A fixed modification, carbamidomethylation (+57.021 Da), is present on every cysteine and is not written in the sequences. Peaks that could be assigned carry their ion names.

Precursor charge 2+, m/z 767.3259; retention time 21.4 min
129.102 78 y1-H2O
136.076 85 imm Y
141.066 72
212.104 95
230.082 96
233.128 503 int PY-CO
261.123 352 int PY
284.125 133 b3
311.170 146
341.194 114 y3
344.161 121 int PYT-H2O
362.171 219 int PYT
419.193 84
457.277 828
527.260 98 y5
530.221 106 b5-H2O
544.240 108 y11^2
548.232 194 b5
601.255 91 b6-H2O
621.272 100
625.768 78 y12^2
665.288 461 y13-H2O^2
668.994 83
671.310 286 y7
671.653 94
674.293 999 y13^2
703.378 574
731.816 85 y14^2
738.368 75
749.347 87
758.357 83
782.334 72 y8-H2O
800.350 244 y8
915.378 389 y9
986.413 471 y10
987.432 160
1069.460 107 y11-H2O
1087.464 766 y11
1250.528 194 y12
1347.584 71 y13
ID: ADPYTADEGSGEGHK (0.99)
Elemental formula: C63H92N18O27
Calculated monoisotopic mass: 1532.6379 Da
Mass error: -0.4 ppm
Explained intensity: 71%
Backbone bonds with an ion: 10 of 14
Protein's organism: Mus musculus
Neutral mass: 1532.637 Da
Residues whose order the peaks leave open: G9-S10, G11-E12, G13-K15

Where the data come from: The sample was prepared from Mus musculus. The sample: strain: C57BL/6; material: jejunum enterocytes. The enzyme used for digestion was trypsin. Fragmentation was done with HCD.